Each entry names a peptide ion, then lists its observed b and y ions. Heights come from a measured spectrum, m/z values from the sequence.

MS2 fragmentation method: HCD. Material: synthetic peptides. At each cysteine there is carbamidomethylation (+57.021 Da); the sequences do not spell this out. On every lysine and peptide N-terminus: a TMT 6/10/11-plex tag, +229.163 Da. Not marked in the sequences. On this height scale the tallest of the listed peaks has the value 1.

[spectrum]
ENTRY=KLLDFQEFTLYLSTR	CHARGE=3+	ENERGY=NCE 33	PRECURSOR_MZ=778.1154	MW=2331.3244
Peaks
(175.119,0.150) y1;(294.218,0.060) b1++;(350.760,0.090) b2++;(363.199,0.050) y3;(407.302,0.170) b3++;(464.815,1.000) b4++;(476.283,0.080) y4;(538.349,0.120) b5++;
(602.379,0.270) b6++;(639.346,0.170) y5;(666.900,0.490) b7++;(740.434,0.150) b8++;(752.430,0.120) y6;(790.958,0.220) b9++;(847.500,0.050) b10++;(853.478,0.170) y7;
(928.623,0.050) b4;(1000.546,0.180) y8;(1079.614,0.050) b14++;(1129.589,0.140) y9;(1257.647,0.040) y10;(1404.716,0.150) y11

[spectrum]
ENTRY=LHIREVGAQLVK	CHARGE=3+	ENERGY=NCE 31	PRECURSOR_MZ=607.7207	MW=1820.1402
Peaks
(343.254,0.500) b1;(376.276,1.000) y1;(475.344,0.750) y2;(553.338,0.250) b8++;(588.428,0.500) y3;(617.367,0.750) b9++;(673.909,0.500) b10++;(723.443,0.500) b11++;
(739.954,1.000) y11++;(844.545,0.250) y6

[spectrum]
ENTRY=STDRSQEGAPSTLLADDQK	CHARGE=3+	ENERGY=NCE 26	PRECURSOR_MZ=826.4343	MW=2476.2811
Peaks
(376.276,0.222) y1;(504.334,0.778) y2;(517.259,0.444) b7++;(533.277,0.222) b3;(581.289,0.444) b9++;(619.361,0.444) y3;(658.867,0.333) y10++;(723.855,0.222) b12++;
(734.388,0.444) y4;(780.397,0.667) b13++;(805.425,0.778) y5;(836.939,1.000) b14++;(872.457,0.444) b15++;(918.509,0.333) y6;(929.971,0.556) b16++;(973.013,0.111) y16++;
(987.484,0.667) b17++;(1161.570,0.444) b9

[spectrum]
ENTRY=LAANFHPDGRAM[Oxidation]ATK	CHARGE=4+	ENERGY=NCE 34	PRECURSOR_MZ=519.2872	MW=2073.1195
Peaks
(343.254,0.040) b1;(376.276,0.080) y1;(397.883,0.070) y9+++;(414.291,0.060) b2;(442.253,0.130) b6++;(443.570,0.060) y10+++;(477.323,0.050) y2;(485.328,0.100) b3;
(490.281,0.310) y7++;(490.779,0.150) b7++;(547.795,0.090) y8++;(548.293,0.060) b8++;(548.361,0.030) y3;(596.321,1.000) y9++;(599.371,0.450) b4;(664.851,0.040) y10++;
(746.440,0.350) b5;(883.499,0.010) b6

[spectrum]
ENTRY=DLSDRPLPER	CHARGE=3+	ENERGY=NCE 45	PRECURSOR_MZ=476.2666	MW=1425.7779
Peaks
(175.119,1.000) y1;(304.162,0.060) y2;(306.179,0.010) y5++;(345.197,0.650) b1;(384.230,0.070) y6++;(401.214,0.490) y3;(408.724,0.170) b5++;(457.251,0.080) b6++;
(458.281,0.270) b2;(485.259,0.020) y8++;(513.793,0.060) b7++;(514.298,0.150) y4;(541.801,0.070) y9++;(545.313,0.190) b3;(611.351,0.460) y5;(660.340,0.340) b4;
(882.479,0.010) y7

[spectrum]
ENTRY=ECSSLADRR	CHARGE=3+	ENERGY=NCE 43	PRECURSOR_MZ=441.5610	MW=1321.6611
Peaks
(166.114,0.660) y2++;(175.119,1.000) y1;(331.220,0.260) y2;(359.213,0.340) b1;(482.735,0.080) y8++;(517.284,0.050) y4;(519.243,0.280) b2;(606.275,0.220) b3;
(693.307,0.210) b4

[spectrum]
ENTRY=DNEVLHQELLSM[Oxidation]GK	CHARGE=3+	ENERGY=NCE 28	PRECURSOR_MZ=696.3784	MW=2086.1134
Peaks
(334.186,0.020) y4++;(345.197,0.020) b1;(376.276,0.060) y1;(390.728,0.020) y5++;(433.297,0.270) y2;(447.270,0.020) y6++;(469.251,0.210) b6++;(533.280,0.360) b7++;
(575.821,0.040) y8++;(580.333,0.160) y3;(588.283,0.070) b3;(597.801,0.930) b8++;(644.350,0.120) y9++;(654.343,1.000) b9++;(667.365,0.540) y4;(687.351,0.130) b4;
(700.892,0.010) y10++;(710.885,0.480) b10++;(750.426,0.010) y11++;(754.401,0.140) b11++;(780.449,0.260) y5;(800.435,0.290) b5;(827.919,0.050) b12++;(856.430,0.030) b13++;
(893.533,0.120) y6;(937.494,0.130) b6;(1022.575,0.100) y7;(1150.634,0.040) y8;(1287.693,0.010) y9